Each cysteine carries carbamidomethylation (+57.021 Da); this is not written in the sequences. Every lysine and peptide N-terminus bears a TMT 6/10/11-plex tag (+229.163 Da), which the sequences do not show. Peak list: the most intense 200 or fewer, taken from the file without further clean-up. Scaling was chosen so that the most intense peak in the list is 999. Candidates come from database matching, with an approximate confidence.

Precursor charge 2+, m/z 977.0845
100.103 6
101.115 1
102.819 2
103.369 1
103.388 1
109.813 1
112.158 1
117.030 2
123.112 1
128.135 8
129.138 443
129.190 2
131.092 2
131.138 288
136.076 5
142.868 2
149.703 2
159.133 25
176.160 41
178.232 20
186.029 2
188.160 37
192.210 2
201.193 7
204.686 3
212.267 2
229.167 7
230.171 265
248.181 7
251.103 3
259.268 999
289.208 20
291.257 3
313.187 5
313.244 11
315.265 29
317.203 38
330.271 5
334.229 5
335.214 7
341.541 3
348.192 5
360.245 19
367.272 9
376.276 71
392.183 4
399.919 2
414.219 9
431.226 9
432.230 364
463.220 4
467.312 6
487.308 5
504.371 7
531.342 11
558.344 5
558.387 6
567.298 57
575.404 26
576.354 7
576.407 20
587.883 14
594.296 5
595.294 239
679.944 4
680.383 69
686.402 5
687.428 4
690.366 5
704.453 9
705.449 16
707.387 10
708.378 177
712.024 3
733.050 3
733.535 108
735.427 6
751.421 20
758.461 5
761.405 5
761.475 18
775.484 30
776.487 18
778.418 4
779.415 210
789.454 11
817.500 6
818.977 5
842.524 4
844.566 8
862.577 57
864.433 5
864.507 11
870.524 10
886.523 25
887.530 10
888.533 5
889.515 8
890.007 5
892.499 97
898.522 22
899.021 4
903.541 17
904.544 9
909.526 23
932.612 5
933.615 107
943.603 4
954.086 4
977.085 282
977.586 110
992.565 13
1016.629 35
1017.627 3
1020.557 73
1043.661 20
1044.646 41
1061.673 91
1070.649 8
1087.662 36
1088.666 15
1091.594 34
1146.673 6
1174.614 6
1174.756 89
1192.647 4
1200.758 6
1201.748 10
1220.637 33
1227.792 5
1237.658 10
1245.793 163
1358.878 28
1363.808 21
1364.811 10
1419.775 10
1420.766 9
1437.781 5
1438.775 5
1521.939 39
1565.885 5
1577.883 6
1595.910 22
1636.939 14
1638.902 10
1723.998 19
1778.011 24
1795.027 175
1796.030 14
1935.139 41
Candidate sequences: {"SDYIALQAEKK": "very strong"}
Modified residues: only the fixed ones | Precursor mass error: -0.3 ppm | Cleavages seen: 10 of 10 | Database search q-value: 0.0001 | Species: Bacillus subtilis | Precursor neutral mass: 1952.154 Da | Residues whose order the peaks leave open: none
Identified fragments: reporter ion (128.135), reporter ion (129.138), reporter ion (131.138), Y immonium (136.076), tag ion (230.171), a1 (289.208), internal-ALQ (313.187), b1 (317.203), internal-YIA (348.192), y1 (376.276), internal-DYI (392.183), b2-H2O (414.219), b2 (432.230), internal-DYIA (463.220), internal-EK (487.308), y5 2+ (531.342), internal-AEK (558.344), a3 (567.298), y6 2+ (587.883), b3 (595.294), y8 2+ (679.944), a4 (680.383), internal-QAEK (686.402), b4-H2O (690.366), b4 (708.378), y2 (733.535), a5 (751.421), b5-H2O (761.405), y9 2+ (761.475), b5 (779.415), b10 2+ (789.454), y3-H2O (844.566), y3 (862.577), a6 (864.507), b6 (892.499), y4 (933.615), p 2+ (977.085), p 2+ isotope (977.586), a7 (992.565), b7 (1020.557), y5-H2O (1043.661), y5-NH3 (1044.646), y5 (1061.673), b8 (1091.594), y6 (1174.756), a9 (1192.647), b9 (1220.637), y7-H2O (1227.792), y7 (1245.793), y8 (1358.878), y9 (1521.939), b10 (1577.883)

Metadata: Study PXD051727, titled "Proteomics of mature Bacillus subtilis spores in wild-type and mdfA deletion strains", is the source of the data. Taxon: Bacillus subtilis PY79. Spores lysed in 8 M urea, reduced with TCEP, alkylated with chloroacetamide, digested with LysC and trypsin, C18 desalted, TMT10plex labelled, high-pH reversed-phase fractionated into 8 fractions; nano-UPLC C18 with Orbitrap Fusion Lumos HCD data-dependent acquisition. Digestion protease: trypsin.